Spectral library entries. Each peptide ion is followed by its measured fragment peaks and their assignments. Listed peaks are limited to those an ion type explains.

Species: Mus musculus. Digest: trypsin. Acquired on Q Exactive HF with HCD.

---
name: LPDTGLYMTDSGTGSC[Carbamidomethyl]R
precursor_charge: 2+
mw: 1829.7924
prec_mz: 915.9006
mz: [136.075, 175.118, 213.086, 314.132, 456.244, 484.237, 724.302, 839.331, 940.369, 1071.408, 1234.472, 1404.562, 1620.663]
h: [85, 74, 39, 30, 38, 36, 67, 28, 63, 91, 100, 24, 37]
label: ["Imm-Y", "y1", "internal PD", "internal PDT", "a5", "b5", "y7", "y8", "y9", "y10", "y11", "y13", "y15"]
Estimated confidence: 99%

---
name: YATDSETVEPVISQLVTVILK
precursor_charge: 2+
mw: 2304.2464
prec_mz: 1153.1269
mz: [136.075, 147.112, 197.128, 201.122, 207.112, 217.081, 235.107, 260.196, 286.102, 300.119, 304.113, 310.211, 318.130, 329.182, 336.154, 373.280, 428.249, 451.181, 525.302, 538.215, 573.395, 638.387, 649.246, 672.463, 750.289, 768.302, 785.542, 978.401, 1000.640, 1113.720, 1309.842, 1420.871, 1438.889, 1537.962, 1639.000]
h: [29, 11, 9, 9, 21, 16, 33, 13, 8, 12, 9, 9, 9, 10, 11, 17, 9, 20, 13, 9, 24, 21, 12, 14, 21, 9, 8, 8, 22, 14, 100, 8, 49, 17, 16]
label: ["Imm-Y", "y1", "internal PV", "internal TV", "a2", "internal TD", "b2", "y2", "internal TDS-H2O", "internal SET-H2O", "internal TDS", "internal PVI", "internal SET", "internal ISQ", "b3", "y3", "internal VISQ", "b4", "internal PVISQ", "b5", "y5", "internal PVISQL", "b6-H2O", "y6", "b7-H2O", "b7", "y7", "b9-H2O", "y9", "y10", "y12", "y13-H2O", "y13", "y14", "y15"]
Estimated confidence: 99%